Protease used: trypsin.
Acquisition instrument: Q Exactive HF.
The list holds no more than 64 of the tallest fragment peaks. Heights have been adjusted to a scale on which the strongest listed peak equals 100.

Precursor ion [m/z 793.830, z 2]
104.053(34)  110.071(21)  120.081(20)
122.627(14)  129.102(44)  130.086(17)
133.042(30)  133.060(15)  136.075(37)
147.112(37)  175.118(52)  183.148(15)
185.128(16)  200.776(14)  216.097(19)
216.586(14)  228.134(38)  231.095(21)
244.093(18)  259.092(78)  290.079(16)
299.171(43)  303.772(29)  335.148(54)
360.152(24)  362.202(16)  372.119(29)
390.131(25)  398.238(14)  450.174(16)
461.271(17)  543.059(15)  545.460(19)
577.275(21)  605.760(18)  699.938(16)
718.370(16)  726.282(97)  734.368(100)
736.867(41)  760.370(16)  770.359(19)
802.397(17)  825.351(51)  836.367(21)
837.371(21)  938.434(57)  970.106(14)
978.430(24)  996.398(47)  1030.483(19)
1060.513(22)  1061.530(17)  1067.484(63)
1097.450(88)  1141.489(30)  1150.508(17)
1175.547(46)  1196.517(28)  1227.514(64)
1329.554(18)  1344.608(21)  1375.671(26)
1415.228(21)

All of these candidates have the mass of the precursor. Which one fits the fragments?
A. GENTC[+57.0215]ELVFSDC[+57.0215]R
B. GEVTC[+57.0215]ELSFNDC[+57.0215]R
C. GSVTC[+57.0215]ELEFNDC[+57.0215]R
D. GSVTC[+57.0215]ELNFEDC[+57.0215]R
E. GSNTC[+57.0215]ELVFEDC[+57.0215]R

Candidate E. b and y ions matched in the spectrum: 3 for A, 3 for B, 3 for C, 4 for D and 9 for E.

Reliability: confident, 99%
Peak assignments: 120.08 (imm(F)), 133.04 (imm(C(cam))), 175.12 (y1), 335.15 (y2), 360.15 (b4), 450.17 (y3), 726.28 (y5), 825.35 (y6), 938.43 (y7), 1067.48 (y8), 1227.51 (y9)
Probably co-isolated: INALDNEVQEVNTK (2+, m/z 793.90): 147.11 (y1), 228.13 (b2), 299.17 (b3), 362.20 (y3), 461.27 (y4), 718.37 (y6), 1175.55 (y10)